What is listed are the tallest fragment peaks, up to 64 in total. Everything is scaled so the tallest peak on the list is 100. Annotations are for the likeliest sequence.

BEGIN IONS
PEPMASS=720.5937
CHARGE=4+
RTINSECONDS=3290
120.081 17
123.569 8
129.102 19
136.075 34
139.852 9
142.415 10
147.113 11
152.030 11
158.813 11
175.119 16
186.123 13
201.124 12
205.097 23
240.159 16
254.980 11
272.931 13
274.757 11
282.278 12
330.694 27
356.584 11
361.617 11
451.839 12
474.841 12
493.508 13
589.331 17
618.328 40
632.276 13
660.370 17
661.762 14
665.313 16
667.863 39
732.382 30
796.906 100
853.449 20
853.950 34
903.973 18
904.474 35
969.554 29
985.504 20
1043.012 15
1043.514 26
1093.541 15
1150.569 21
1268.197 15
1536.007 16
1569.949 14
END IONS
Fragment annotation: 120.08 = Imm-F, 136.08 = Imm-Y, 175.12 = y1, 186.12 = int GK, 201.12 = int VT, 205.10 = b2, 330.69 = y5++, 618.33 = y10++, 667.86 = y11++, 732.38 = y12++, 796.91 = y13++, 853.45 = y14++, 853.95 = y14++ isotope, 903.97 = y15++, 904.47 = y15++ isotope, 985.50 = y16++, 1043.01 = y17++, 1043.51 = y17++ isotope, 1093.54 = y18++, 1150.57 = y19++
Rank 1: FGIDM[Oxidation]NTDYTLEEVGKQFDVTRER [secure, 99%]
Modified residues: oxidation on M5 | Molecular formula: C124H191N33O44S | Monoisotopic mass: 2878.3443 Da | Mass error: +0.5 ppm | Explained intensity: 61% | Source protein: RNA polymerase sigma factor RpoD (rpoD, P00579) | Organism: Escherichia coli | Measured neutral mass: 2878.346 Da | Residues whose order the peaks leave open: F1-G2, I3-M5, G15-D19, V20-E23

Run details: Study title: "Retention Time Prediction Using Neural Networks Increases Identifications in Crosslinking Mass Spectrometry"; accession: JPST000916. The origin of the sample is Escherichia coli. Recorded for this sample: material: Fanconi anaemia monoubiquitin ligase complex; extract: SCX fractionation; fraction: SCX 17. Digestion was done with trypsin. Data were collected on Q Exactive.